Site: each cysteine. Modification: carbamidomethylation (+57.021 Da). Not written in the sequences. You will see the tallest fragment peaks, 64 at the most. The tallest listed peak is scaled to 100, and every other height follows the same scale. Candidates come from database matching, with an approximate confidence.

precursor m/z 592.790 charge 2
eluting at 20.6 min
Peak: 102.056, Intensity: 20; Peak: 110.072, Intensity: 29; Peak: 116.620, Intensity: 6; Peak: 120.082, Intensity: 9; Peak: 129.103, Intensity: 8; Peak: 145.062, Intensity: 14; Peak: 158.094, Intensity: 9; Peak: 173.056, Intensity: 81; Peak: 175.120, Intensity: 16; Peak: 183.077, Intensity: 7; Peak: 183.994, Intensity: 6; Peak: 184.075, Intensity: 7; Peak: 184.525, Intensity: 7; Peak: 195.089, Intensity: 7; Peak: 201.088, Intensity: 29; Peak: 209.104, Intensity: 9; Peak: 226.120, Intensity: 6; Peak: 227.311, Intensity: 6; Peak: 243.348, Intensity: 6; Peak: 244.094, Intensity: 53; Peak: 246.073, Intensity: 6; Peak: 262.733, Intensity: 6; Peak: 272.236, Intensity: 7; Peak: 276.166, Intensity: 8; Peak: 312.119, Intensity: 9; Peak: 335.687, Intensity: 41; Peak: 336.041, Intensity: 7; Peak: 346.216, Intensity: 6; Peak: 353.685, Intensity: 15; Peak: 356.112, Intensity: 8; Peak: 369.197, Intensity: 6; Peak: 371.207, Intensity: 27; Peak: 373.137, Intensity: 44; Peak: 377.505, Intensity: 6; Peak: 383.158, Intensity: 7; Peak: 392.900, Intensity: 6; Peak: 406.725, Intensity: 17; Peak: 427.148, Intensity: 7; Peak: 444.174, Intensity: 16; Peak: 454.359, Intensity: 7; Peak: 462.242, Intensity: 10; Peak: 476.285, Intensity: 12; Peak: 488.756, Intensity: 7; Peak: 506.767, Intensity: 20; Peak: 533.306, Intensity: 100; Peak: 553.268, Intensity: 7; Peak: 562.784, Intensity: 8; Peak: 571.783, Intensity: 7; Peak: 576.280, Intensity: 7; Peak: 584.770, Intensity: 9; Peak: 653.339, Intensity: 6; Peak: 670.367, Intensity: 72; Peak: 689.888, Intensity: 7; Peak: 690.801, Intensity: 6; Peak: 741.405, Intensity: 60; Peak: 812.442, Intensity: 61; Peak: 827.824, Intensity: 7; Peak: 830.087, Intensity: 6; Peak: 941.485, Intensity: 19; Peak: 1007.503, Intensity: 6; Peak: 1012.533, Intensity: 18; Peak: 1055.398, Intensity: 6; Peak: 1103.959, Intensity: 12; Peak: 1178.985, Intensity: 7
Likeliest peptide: [+43.0058]-EAEAAHGTVTR (near certain)
Chemical formula: C47H77N17O19
Explained intensity: 73%
Measured neutral mass: 1183.565 Da
Fragment matches:
175.120,y1 +R
276.166,y2 +T
476.285,y4 +TV
533.306,y5 +G
670.367,y6 +H
335.687,y6++
741.405,y7 +A
371.207,y7++
812.442,y8 +A
406.725,y8++
941.485,y9 +E
506.767,y10++ +A
173.056,b1 +[+43.0058]-E
244.094,b2 +A
373.137,b3 +E
444.174,b4 +A
158.094,y1-NH3
653.339,y6-NH3
462.242,y9-H2O++
145.062,a1
183.077,AE-H2O internal
195.089,HG internal
201.088,AE internal
209.104,AH internal
102.056,imm. E
110.072,imm. H

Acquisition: Derived from Homo sapiens. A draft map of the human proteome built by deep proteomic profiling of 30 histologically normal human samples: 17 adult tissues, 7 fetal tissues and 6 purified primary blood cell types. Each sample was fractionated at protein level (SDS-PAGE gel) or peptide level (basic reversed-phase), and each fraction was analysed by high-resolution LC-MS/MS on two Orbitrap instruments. Experimental condition: clinical group: histologically normal; time: adult; material: heart; extract: basic reversed-phase peptide fractionation; method: basic reversed-phase fractionation, LTQ Orbitrap Velos; fraction: 18. Fragmentation was done with HCD.